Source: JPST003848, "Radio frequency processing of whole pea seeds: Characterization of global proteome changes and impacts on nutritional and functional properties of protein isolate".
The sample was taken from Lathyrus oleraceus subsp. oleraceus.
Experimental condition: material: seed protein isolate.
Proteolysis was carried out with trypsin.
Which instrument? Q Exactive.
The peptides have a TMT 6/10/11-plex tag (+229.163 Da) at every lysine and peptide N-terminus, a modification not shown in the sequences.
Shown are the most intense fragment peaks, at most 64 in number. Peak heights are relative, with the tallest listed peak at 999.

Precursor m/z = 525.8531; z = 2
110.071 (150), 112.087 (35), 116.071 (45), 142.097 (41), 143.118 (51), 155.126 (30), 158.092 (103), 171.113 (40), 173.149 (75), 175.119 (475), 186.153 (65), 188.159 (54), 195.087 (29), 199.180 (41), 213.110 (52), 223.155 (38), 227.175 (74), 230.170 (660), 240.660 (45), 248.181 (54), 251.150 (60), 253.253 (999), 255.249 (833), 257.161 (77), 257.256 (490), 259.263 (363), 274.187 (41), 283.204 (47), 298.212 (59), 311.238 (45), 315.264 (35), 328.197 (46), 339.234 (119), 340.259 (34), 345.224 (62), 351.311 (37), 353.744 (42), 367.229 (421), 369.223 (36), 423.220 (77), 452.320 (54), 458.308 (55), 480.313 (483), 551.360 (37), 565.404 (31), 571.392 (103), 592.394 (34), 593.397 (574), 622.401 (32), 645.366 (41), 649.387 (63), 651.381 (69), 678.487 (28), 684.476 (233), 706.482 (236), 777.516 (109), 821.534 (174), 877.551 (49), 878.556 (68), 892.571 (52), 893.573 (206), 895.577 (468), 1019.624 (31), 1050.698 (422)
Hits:
1) HLLLAVR (confidence 99%)
Error: +0.4 ppm; Cleavages seen: 6 of 6; Observed mass: 1049.692 Da; Order not shown by the fragments: none
Identified fragments:
110.07 imm(H)
112.09 imm(R-17)
158.09 y1-17
175.12 y1
230.17 whole tag
257.16 y2-17
274.19 y2
298.21 int. LLA
328.20 y3-17
339.23 a1
340.26 int. LLL
345.22 y3
353.74 b4^2+
367.23 b1
452.32 a2
458.31 y4
480.31 b2
565.40 a3
571.39 y5
593.40 b3
678.49 a4
684.48 y6
706.48 b4
777.52 b5
1050.70 prec